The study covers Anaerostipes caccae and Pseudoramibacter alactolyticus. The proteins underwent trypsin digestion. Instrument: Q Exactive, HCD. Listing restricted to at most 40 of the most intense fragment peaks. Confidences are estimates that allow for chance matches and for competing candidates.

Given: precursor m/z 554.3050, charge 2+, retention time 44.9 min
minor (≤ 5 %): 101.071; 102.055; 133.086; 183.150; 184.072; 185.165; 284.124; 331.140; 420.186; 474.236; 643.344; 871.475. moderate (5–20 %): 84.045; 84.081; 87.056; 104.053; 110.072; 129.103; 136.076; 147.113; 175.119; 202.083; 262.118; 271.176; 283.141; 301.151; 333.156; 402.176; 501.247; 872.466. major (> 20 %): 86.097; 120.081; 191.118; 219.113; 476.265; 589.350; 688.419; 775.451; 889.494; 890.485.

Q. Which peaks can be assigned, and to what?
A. 86.097 (immonium L/I), 87.056 (immonium N), 104.053 (immonium M), 120.081 (immonium F), 175.119 (y1), 184.072 (int. NS-H2O), 191.118 (a2), 202.083 (int. NS), 219.113 (b2), 262.118 (int. FN), 271.176 (y2-NH3), 283.141 (int. NSV-H2O), 301.151 (int. NSV), 333.156 (b3), 402.176 (b4-H2O), 420.186 (b4), 476.265 (y4), 501.247 (b5-H2O), 589.350 (y5), 688.419 (y6), 775.451 (y7), 872.466 (y8-NH3), 889.494 (y8)

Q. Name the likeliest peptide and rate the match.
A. AFNSVLGMIR - almost certain, 99%

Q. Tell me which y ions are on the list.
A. y1, y4, y5, y6, y7 and y8.

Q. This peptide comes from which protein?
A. Homoserine dehydrogenase (ANACAC_03242, B0MH05, Anaerostipes caccae), residues 391 to 400.

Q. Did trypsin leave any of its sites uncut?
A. No missed sites.

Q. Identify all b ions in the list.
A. b2, b3 and b4.